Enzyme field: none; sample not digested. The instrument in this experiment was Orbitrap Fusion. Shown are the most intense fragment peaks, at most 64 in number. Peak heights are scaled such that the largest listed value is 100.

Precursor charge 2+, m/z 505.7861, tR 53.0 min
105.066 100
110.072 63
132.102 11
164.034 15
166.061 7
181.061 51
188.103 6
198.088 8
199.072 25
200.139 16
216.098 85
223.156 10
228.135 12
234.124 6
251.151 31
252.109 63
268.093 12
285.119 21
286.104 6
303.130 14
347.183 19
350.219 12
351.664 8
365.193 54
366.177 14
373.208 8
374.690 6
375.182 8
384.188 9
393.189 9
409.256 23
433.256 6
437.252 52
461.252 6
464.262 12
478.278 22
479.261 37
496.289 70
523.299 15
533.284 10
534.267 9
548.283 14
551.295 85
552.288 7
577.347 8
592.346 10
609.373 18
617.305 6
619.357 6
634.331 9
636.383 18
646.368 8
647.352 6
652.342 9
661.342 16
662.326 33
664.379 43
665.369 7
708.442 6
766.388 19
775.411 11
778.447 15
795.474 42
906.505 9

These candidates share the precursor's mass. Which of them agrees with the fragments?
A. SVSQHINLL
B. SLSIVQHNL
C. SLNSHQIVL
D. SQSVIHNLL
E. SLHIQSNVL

The answer is D, SQSVIHNLL.

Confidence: high
Ions assigned:
- y(1)+, 132.102
- y(4)+, 496.289
- y(5)+, 609.373
- y(6)+, 708.442
- y(7)+, 795.474
- b(2)+, 216.098
- b(3)+, 303.130
- b(6)+, 652.342
- b(7)+, 766.388
- y(4)-H2O+, 478.278
- y(4)-NH3+, 479.261
- y(5)-NH3+, 592.346
- y(7)-NH3+, 778.447
- y(8)-NH3+, 906.505
- b(2)-H2O+, 198.088
- b(2)-NH3+, 199.072
- b(3)-H2O+, 285.119
- b(3)-NH3+, 286.104
- b(4)-H2O+, 384.188
- b(6)-H2O+, 634.331
- b(7)-H2O++, 374.690
- b(7)-NH3++, 375.182
- a(2)+, 188.103
- internal VIH, 350.219
- internal IHN, 365.193
- internal SVIH, 437.252
- internal VIHN, 464.262
- imm. H, 110.072